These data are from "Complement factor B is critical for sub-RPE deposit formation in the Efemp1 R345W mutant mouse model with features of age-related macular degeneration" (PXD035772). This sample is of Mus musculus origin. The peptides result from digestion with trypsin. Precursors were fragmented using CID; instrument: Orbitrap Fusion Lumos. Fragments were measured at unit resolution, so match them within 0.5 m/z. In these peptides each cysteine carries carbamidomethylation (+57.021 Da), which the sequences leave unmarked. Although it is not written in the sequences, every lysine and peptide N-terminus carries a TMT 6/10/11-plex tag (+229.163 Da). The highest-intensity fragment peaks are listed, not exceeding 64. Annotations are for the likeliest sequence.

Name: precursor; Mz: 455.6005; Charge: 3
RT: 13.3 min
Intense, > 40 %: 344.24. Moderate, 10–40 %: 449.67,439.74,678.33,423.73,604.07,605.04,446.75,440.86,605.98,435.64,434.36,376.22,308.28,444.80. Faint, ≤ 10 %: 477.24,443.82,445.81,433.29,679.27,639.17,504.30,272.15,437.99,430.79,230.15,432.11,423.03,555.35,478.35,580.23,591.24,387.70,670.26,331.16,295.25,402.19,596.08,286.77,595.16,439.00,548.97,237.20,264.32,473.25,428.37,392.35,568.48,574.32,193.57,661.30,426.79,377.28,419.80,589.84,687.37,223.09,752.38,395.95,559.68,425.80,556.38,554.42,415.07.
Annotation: 376.22 y1 +K | 477.24 y2 +T | 591.24 y3 +N | 678.33 y4 +S | 446.75 y6²⁺ +VD | 473.25 b2 +RS | 687.37 b4 +VD | 344.24 b4²⁺ | 444.80 b6²⁺ +SN | 435.64 b6-H2O²⁺ | 449.67 precursor-H2O³⁺ | 377.28 y1 isotope | 679.27 y4 isotope
Call: RSVDSNTK, 99%
Modified residues: only the fixed ones | Elemental formula: C51[13C]8H103N15[15N]2O19 | Precursor error: -2.1 ppm | Matched intensity: 44% | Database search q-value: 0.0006 | Order taken from the database: R1-S2, V3-D4